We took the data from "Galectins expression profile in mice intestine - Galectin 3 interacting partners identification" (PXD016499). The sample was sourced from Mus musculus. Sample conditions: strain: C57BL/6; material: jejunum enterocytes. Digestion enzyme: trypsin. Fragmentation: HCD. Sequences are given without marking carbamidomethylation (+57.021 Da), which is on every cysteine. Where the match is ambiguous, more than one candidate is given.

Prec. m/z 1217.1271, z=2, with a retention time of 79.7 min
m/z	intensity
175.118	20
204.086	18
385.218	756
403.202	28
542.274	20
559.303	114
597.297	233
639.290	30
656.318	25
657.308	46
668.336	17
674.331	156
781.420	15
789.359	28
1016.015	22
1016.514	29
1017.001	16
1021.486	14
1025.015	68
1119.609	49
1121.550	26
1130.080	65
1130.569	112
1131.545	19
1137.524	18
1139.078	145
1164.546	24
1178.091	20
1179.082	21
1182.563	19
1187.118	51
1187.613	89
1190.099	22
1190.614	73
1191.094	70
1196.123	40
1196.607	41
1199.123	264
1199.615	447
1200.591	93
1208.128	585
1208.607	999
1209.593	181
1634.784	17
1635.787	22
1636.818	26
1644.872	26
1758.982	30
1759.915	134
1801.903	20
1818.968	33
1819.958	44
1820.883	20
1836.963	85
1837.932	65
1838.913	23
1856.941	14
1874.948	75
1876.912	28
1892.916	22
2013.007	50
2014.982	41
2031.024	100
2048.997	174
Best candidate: RLDPDAIPSPIQVIEDDRNNR
Conf.: low
Other candidates: RIDPDAIPSPIQVIEDDRNNR (low)
Assigned peaks (top candidate):
1208.607,prec-NH3++
385.218,b3
1208.128,prec-H2O++
597.297,b5
2048.997,y18
674.331,y5
1139.078,y20++
1759.915,b16
559.303,y4
1130.569,y9
2031.024,b18
1836.963,y16
1874.948,b17
1025.015,y18++
1130.080,b20++
2013.007,b18-H2O
657.308,y5-NH3
1819.958,y16-H2O iso1
1818.968,y16-H2O
1016.514,y18-NH3++
789.359,y6
403.202,y3
1121.550,b20-NH3++
1644.872,b15
656.318,y5-H2O
1635.787,y14-NH3
1016.015,b18++
175.118,y1
542.274,y4-NH3
668.336,b6
781.420,b7
1856.941,b17-H2O